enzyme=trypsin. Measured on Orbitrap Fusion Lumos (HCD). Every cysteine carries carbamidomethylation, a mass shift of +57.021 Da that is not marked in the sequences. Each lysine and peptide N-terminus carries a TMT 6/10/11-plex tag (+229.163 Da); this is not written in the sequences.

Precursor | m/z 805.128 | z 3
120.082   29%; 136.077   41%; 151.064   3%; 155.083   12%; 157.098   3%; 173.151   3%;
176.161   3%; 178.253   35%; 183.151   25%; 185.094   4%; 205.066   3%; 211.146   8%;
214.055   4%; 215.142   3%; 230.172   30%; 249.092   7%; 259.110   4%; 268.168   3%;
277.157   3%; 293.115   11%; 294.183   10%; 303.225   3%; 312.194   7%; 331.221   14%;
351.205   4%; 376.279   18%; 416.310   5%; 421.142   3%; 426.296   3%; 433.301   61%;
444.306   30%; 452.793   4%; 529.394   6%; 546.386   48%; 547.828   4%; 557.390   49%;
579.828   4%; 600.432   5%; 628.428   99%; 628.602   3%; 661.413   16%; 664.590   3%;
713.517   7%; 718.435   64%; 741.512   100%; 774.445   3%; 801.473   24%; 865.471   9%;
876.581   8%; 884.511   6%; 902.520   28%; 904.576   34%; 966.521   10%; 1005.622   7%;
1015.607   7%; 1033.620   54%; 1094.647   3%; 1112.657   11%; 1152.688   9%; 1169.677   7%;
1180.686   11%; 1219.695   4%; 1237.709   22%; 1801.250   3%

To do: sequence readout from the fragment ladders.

From precursor m/z 805.128 and charge 3+, the neutral mass comes to 2412.362 Da.

Series: y; read from: C-terminus; start: water plus a proton (19.018):
y1 376.279: +357.261 = K(+229.16)
y2 433.301: +57.022 = G
y3 546.386: +113.085 = L/I
y4 661.413: +115.027 = D
y5 718.435: +57.022 = G
y6 865.471: +147.036 = M(+15.99)
y7 966.521: +101.050 = T
MH+ minus the last y ion: 1446.85 = a gap that this step does not resolve

b-ion series, N-terminus onward, starting at 1.007 (a proton):
b1 331.221: +330.214 = T with the terminal +229.16
b2 444.306: +113.085 = L/I
b3 557.390: +113.084 = L/I
b4 628.428: +71.038 = A
b5 741.512: +113.084 = L/I
b6 904.576: +163.064 = Y
b7 1033.620: +129.044 = E
b8 1180.686: +147.066 = F
b9 1237.709: +57.023 = G

Joining the ladders at b 1237.709 and y 966.521: 210.15 = a gap consistent with L/I + P

Putting the steps together: TLLALYEFG<gap 210.15>TM[+15.9949]GDLGK. This is not a full sequence. Any L could be I.

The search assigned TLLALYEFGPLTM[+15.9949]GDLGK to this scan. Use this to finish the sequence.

PL weighs 210.137, for the gap of 210.15.
Its calculated mass is 2412.338 Da, and the precursor gives 2412.362.

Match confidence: high, 99%
Fragment annotation:
* 741.512 = b5
* 628.428 = b4
* 718.435 = y5
* 433.301 = y2
* 1033.620 = b7
* 557.390 = b3
* 546.386 = y3
* 136.077 = imm Y
* 904.576 = b6
* 444.306 = b2
* 230.172 = tag ion
* 120.082 = imm F
* 902.520 = y7-CH4SO
* 183.151 = internal PL-CO
* 801.473 = y6-CH4SO
* 1237.709 = b9
* 376.279 = y1
* 661.413 = y4
* 331.221 = b1
* 155.083 = internal GP
* 1180.686 = b8
* 1112.657 = y9-CH4SO
* 293.115 = internal YE
* 294.183 = internal PLT-H2O
* 966.521 = y7
* 865.471 = y6
* 1152.688 = a8
* 211.146 = internal PL
* 876.581 = a6
* 713.517 = a5
* 1169.677 = y10-CH4SO
* 249.092 = internal TM[+15.9949]
* 1005.622 = a7
* 1015.607 = b7-H2O
* 312.194 = internal PLT
* 529.394 = a3
* 600.432 = a4
* 416.310 = a2
* 351.205 = y5-NH3 2+
* 579.828 = y9-H2O 2+
* 1219.695 = b9-H2O
* 421.142 = internal TM[+15.9949]GD
* 303.225 = a1
* 426.296 = b2-H2O
* 205.066 = internal M[+15.9949]G
* 268.168 = internal GPL
* 277.157 = internal LY
* 215.142 = internal LT